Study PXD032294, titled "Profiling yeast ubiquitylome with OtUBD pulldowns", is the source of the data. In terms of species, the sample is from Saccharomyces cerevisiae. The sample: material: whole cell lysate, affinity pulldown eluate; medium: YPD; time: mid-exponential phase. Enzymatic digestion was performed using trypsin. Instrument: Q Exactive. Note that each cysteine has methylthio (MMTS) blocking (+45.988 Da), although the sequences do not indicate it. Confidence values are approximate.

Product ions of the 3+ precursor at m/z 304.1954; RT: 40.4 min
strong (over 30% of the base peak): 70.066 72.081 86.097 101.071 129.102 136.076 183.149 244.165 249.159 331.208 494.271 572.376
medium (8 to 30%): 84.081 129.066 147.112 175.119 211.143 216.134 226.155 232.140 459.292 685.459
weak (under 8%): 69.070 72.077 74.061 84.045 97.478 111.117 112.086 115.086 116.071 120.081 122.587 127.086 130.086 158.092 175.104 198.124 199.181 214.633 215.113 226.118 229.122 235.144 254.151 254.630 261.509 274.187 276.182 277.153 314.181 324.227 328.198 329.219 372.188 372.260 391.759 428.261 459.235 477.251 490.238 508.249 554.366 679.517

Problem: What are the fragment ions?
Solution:
147.112: y1
74.061: y1(2+)
244.165: y2
122.587: y2(2+)
372.260: y3
459.292: y4
572.376: y5
685.459: y6
391.759: y7(2+)
261.509: y7(3+)
129.066: b2
226.118: b3
129.102: y1-H2O
130.086: y1-NH3
226.155: y2-H2O
554.366: y5-H2O
101.071: a2
198.124: a3
183.149: internal-PI-CO
211.143: internal-PI
216.134: internal-SK
324.227: internal-PII
329.219: internal-ISK
70.066: immonium P
84.081: immonium K-NH3
86.097: immonium L/I

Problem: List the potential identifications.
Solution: GAPIISKPK
Probability: 99%
Other possibilities: -